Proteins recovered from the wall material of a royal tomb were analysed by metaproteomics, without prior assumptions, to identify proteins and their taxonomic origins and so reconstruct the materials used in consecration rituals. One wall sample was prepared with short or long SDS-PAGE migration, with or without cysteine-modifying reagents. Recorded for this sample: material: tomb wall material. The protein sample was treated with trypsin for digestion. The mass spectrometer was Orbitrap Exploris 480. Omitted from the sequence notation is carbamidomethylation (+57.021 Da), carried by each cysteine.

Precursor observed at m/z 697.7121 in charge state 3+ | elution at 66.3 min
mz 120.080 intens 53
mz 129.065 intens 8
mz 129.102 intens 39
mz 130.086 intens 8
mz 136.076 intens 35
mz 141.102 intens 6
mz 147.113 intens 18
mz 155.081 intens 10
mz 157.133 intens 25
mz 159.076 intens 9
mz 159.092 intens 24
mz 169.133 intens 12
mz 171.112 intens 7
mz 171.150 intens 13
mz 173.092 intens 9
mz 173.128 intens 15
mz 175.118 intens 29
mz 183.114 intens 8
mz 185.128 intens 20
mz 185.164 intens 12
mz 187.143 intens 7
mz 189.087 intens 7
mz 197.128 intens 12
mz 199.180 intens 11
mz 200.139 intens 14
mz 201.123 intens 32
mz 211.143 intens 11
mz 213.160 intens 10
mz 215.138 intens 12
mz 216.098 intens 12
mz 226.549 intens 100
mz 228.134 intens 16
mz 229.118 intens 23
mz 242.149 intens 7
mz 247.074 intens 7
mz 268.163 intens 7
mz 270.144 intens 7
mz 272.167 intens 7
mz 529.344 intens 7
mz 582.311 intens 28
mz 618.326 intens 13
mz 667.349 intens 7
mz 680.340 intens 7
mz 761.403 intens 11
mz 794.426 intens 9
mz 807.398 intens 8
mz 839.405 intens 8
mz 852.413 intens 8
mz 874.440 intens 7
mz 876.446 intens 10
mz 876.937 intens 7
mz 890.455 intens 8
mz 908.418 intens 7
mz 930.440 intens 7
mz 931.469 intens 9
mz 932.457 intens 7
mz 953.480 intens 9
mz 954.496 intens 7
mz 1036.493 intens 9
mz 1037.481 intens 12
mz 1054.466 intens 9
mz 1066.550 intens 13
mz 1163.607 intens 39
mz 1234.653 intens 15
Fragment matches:
175.12: y1
529.34: y4
1163.61: y10
582.31: y10++
1234.65: y11
761.40: y14++
185.13: b2
157.13: a2
Peptide candidates:
1. LASQGLSTVAPGDHLDQLIR	90%
Monoisotopic mass: 2090.1120 Da
Error: +1.2 ppm
Matched intensity: 18%
Bonds covered: 6 of 19
Precursor neutral mass: 2090.114 Da
Order not fixed by the main ion series: L1-A2, S3-L6, S7-V9, P11-D16, Q17-I19